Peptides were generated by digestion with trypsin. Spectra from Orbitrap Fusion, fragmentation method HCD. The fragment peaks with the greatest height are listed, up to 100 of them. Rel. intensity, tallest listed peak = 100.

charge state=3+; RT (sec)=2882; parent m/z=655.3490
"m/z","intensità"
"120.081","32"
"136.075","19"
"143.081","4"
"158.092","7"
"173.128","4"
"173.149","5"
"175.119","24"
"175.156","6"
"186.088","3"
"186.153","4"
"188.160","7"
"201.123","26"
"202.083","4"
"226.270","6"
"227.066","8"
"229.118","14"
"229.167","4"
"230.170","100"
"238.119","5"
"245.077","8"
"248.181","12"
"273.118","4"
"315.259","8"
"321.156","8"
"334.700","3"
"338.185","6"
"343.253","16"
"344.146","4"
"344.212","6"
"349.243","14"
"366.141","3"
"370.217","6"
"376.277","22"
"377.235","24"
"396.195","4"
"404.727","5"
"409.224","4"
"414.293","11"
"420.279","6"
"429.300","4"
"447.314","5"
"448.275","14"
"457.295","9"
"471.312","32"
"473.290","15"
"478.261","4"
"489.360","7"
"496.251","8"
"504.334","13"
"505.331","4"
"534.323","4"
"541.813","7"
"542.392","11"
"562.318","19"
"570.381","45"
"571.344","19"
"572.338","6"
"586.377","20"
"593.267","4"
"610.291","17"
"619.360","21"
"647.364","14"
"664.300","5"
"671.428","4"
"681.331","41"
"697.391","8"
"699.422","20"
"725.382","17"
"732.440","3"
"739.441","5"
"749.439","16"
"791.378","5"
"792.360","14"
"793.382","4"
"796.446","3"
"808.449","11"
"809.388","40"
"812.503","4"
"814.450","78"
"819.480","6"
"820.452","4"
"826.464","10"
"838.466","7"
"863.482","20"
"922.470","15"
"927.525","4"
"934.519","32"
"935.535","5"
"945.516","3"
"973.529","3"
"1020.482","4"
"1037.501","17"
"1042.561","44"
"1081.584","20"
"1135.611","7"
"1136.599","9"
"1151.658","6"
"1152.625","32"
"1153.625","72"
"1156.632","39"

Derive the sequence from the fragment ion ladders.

Precursor m/z 655.3490, charge 3+, neutral mass 1963.025 Da.

y series, reading in from the C-terminus, initial value water plus a proton (19.018):
y1 175.119: +156.101 = R
y2 338.185: +163.066 = Y
y4 496.251: +158.066 = maybe A + S, or G + T; order not shown
y5 610.291: +114.040 = N
y6 681.331: +71.040 = A
y7 809.388: +128.057 = Q
y8 922.470: +113.082 = L/I
y9 1037.501: +115.031 = D
How far from the last y ion to MH+? 926.53 = a gap of unknown composition

Beginning at a proton (1.007), read the b ions from the N-terminus:
b1 343.253: +342.246 = L/I with the terminal +229.16
b2 414.293: +71.040 = A
b3 471.312: +57.019 = G
b4 570.381: +99.069 = V
b5 699.422: +129.041 = E
b6 814.450: +115.028 = D
b7 927.525: +113.075 = L/I
b8 1042.561: +115.036 = D

That gives [TMT6plex]-LAGVEDLDLQAN{158.066}YR; these steps do not settle the rest. L is written for L/I.

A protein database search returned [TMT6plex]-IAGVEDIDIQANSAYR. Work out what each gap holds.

SA accounts for the 158.066 gap (calc. 158.069).
The peptide's calculated mass is 1963.021 Da.

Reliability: high
Ion assignments: whole tag at 230.17, b6 at 814.45, b4 at 570.38, b8 at 1042.56, y6 at 681.33, y7 at 809.39, b3 at 471.31, y1 at 175.12, b5 at 699.42, imm Y at 136.08, y5 at 610.29, y9 at 1037.50, b1 at 343.25, y8 at 922.47, y7-NH3 at 792.36, b2 at 414.29, y4 at 496.25, y2-NH3 at 321.16, a1 at 315.26, y1-NH3 at 158.09, y2 at 338.19, y6-NH3 at 664.30, y7-H2O at 791.38, y5-NH3 at 593.27, b7 at 927.53, y9-NH3 at 1020.48, int VED at 344.15, y7-H2O(2+) at 396.20, int ANS at 273.12, a5 at 671.43, b6-H2O at 796.45